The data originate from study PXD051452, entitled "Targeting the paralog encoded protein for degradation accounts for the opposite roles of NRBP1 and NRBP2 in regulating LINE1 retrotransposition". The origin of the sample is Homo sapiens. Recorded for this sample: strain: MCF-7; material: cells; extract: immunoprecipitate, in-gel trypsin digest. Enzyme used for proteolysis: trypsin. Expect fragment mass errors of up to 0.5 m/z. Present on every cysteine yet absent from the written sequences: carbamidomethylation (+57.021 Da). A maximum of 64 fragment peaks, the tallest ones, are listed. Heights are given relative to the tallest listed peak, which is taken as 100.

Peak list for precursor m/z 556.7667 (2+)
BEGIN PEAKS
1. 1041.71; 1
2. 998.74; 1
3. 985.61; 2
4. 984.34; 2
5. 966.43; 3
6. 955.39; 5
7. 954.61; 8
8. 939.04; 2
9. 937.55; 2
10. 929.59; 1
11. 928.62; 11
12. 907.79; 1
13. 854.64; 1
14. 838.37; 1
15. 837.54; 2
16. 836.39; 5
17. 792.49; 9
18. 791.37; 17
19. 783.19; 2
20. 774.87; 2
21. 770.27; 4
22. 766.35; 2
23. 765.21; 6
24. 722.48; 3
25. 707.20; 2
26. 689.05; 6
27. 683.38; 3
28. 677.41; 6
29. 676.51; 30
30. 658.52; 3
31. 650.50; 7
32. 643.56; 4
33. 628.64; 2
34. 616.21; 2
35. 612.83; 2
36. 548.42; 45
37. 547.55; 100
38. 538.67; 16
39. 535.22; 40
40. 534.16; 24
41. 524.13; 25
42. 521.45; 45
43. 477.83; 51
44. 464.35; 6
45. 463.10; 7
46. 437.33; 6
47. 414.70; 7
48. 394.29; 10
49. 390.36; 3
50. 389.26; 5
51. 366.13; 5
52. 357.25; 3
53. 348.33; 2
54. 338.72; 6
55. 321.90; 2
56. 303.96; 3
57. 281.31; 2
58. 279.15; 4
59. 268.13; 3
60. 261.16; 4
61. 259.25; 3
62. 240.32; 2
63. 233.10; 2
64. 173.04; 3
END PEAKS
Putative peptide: no reliable match
Neutral mass: 1111.519 Da